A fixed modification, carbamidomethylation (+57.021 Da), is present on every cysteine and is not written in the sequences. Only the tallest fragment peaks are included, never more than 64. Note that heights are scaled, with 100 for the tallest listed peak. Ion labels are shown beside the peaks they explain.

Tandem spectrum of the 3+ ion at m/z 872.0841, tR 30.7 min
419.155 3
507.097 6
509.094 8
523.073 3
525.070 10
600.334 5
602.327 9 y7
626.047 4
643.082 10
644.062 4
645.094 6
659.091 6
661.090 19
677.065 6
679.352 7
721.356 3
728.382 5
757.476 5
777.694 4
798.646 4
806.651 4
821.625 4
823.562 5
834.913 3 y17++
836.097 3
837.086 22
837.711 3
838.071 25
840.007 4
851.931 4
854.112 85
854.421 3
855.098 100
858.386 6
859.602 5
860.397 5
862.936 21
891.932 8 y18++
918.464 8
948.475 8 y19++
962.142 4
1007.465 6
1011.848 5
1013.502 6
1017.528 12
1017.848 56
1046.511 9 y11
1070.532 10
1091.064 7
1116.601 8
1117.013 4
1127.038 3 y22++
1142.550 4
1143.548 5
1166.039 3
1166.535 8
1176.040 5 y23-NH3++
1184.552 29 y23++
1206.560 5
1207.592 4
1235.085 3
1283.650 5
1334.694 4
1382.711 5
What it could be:
1. FVDNNEINIDHTGVSDELGGQGVGK (0.90)
Modified residues: none; Elemental formula: C110H172N32O42; Matched intensity: 11%; Backbone bonds with an ion: 7 of 24; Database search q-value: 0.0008; Observed mass: 2613.230 Da

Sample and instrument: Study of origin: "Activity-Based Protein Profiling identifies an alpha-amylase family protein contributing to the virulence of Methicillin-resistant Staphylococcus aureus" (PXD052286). Sample species: Staphylococcus aureus. Sample conditions: strain: USA300 JE2; material: cells; medium: tryptic soy agar with 100 mM MgCl2; time: 24 h growth; extract: streptavidin enrichment of probe-labelled proteins. The proteins were cleaved with trypsin. Instrument: LTQ Orbitrap (fragmentation by CID).